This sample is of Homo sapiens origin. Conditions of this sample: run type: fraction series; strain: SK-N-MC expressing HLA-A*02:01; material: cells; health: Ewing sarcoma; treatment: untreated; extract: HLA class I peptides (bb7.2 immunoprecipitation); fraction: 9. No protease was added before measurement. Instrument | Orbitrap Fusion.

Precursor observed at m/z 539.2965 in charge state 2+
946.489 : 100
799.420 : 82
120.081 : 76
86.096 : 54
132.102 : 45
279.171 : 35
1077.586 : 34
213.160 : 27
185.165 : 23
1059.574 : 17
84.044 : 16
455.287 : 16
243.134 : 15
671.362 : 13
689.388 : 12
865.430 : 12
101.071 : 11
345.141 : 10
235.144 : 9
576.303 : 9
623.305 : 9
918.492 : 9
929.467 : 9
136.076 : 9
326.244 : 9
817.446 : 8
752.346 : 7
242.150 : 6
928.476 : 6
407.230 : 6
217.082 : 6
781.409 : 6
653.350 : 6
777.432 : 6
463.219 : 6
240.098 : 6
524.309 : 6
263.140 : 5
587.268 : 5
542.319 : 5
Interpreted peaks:
132.102  y1 +L
279.171  y2 +F
407.230  y3 +Q
623.305  y5 +SE
752.346  y6 +E
865.430  y7 +L
213.160  b2 +VL
326.244  b3 +L
455.287  b4 +E
542.319  b5 +S
671.362  b6 +E
799.420  b7 +Q
946.489  b8 +F
524.309  b5-H2O
653.350  b6-H2O
781.409  b7-H2O
928.476  b8-H2O
929.467  b8-NH3
185.165  a2
918.492  a8
1077.586  precursor
217.082  internal ES
243.134  internal LE
345.141  internal SEQ
84.044  imm. E-H2O
86.096  imm. L/I
101.071  imm. Q
120.081  imm. F
Putative IDs:
1. VLLESEQFL, probability 99%
Modified residues: none; Molecular formula: C50H80N10O16; Calculated monoisotopic mass: 1076.5754 Da; Mass error: +2.8 ppm; Backbone bonds with an ion: 7 of 8; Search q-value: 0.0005; Observed mass: 1076.578 Da; Residues whose order the peaks leave open: V1-L2
Likely interfering peptide: YVAELIQQL/2 at m/z 538.80, with b2 263.140, b4 463.219, b5 576.303, b6 689.388, b7 817.446